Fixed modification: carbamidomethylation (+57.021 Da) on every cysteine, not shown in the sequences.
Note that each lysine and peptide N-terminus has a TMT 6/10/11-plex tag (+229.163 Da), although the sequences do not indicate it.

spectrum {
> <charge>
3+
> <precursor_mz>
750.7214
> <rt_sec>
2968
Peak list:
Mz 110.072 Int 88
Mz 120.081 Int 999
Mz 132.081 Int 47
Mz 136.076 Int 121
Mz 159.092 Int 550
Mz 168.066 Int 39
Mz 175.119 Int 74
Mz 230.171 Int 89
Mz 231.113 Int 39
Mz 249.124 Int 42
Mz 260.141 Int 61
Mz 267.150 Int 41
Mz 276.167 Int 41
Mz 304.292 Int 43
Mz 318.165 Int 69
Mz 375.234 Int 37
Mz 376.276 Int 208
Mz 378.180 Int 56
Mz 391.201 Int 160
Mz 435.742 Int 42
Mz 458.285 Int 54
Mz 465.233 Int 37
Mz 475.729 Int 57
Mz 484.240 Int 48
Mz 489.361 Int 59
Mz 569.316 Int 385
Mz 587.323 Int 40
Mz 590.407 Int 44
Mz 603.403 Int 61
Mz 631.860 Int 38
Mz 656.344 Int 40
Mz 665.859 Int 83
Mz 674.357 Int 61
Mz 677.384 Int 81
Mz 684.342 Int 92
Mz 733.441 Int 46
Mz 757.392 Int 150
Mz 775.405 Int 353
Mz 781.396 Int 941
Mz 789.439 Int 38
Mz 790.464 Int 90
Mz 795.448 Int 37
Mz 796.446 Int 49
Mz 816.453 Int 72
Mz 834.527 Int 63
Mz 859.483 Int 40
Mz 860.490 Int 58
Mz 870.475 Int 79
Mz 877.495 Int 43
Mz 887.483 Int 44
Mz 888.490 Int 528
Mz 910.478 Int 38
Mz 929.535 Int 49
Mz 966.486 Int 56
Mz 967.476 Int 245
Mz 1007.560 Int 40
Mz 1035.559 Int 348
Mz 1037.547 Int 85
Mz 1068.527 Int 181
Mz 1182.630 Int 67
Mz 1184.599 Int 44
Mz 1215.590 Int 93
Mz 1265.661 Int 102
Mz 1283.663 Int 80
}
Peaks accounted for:
ion	m/z
Imm-H	110.07
Imm-F	120.08
Imm-W	159.09
y1	175.12
cleaved tag	230.17
int(FT-H2O)	231.11
int(FT)	249.12
y2	276.17
y3	375.23
y7++	391.20
b2	458.29
y8-NH3++	475.73
y8++	484.24
y5	569.32
b3	587.32
b4-H2O	656.34
b4	674.36
y6	684.34
b5-H2O	757.39
b5	775.41
y7	781.40
a6	860.49
b6-H2O	870.48
b6	888.49
y8	967.48
a7	1007.56
b7	1035.56
y9	1068.53
b8	1182.63
y10	1215.59
b9-H2O	1265.66
b9	1283.66
Sequence: LDESTLFFTWPDGHVTR
How sure: 0.99
Runners-up: none
Modified residues: only the fixed ones
Chemical formula: C101[13C]4H153N24[15N]O30
Theoretical neutral mass: 2249.1320 Da
Precursor error: +4.6 ppm
Explained intensity: 76%
Backbone bonds with an ion: 14 of 16
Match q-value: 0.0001
Protein: Trimethyllysine dioxygenase, mitochondrial (Tmlhe, Q91ZW6)
Position in protein: 111-127
Measured neutral mass: 2249.142 Da

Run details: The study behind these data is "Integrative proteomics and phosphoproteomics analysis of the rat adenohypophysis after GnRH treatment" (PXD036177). Sample organism: Rattus norvegicus. Sample details: material: adenohypophysis; multiplexed conditions: negative control and GnRH (gonadorelin) treated. The peptides result from digestion with trypsin. Instrument and fragmentation method: Q Exactive HF, HCD.